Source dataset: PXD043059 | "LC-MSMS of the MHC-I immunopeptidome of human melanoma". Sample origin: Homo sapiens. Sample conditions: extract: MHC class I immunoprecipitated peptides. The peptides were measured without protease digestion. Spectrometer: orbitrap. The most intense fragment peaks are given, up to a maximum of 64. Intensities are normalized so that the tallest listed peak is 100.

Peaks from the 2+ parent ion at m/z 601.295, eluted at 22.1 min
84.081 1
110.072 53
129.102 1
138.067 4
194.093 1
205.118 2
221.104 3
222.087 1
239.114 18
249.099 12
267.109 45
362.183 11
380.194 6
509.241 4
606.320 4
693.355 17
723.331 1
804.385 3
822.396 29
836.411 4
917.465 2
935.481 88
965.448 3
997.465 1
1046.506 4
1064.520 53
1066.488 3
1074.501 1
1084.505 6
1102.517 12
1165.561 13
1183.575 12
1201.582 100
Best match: HEIESGRTSSV [almost certain, 99%]
Share of listed intensity explained: 89%
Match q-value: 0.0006
Source protein: GTP-binding protein 1 (GTPBP1, O00178)
Location: 201-211
Species: Homo sapiens
Annotated peaks: [(1201.582, "prec"), (935.481, "y9"), (1064.520, "y10"), (110.072, "imm. H"), (267.109, "b2"), (822.396, "y8"), (239.114, "a2"), (693.355, "y7"), (249.099, "b2-H2O"), (362.183, "b3-H2O"), (380.194, "b3"), (1084.505, "b10"), (1046.506, "y10-H2O"), (606.320, "y6"), (509.241, "b4"), (804.385, "y8-H2O"), (1066.488, "b10-H2O"), (917.465, "y9-H2O"), (205.118, "y2"), (997.465, "b9")]